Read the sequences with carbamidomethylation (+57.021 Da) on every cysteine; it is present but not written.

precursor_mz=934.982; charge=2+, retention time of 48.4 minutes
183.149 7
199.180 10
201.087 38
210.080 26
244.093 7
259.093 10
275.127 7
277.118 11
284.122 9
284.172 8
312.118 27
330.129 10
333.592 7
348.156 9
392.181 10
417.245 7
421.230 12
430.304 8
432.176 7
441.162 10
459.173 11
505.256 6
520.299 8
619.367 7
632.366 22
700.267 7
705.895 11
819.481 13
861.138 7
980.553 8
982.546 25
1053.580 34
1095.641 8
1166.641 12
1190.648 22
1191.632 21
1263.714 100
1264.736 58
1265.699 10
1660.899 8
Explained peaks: y(2) (284.172), y(3) (421.230), y(4) (520.299), y(5) (619.367), y(7) (819.481), y(8) (982.546), y(9) (1053.580), y(11) (1263.714), y(11)²⁺ (632.366), y(12)²⁺ (705.895), b(2) (259.093), b(3) (330.129), b(4) (459.173), b(3)-H2O (312.118), b(4)-H2O (441.162), int EA (201.087), int HH (275.127), int EF (277.118), int AEF (348.156)
Rank 1: EEAEFPIAYSIVVHHK (prob. 99%)
Modified residues: none
Protein match: Beta-1,3-galactosyl-O-glycosyl-glycoprotein beta-1,6-N-acetylglucosaminyltransferase (GCNT1, Q02742)
Observed mass: 1867.949 Da
Stretches of unproven order: P6-I7, S10-I11, H15-K16

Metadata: Origin (species): Homo sapiens. The digest was prepared with trypsin. These are HCD spectra.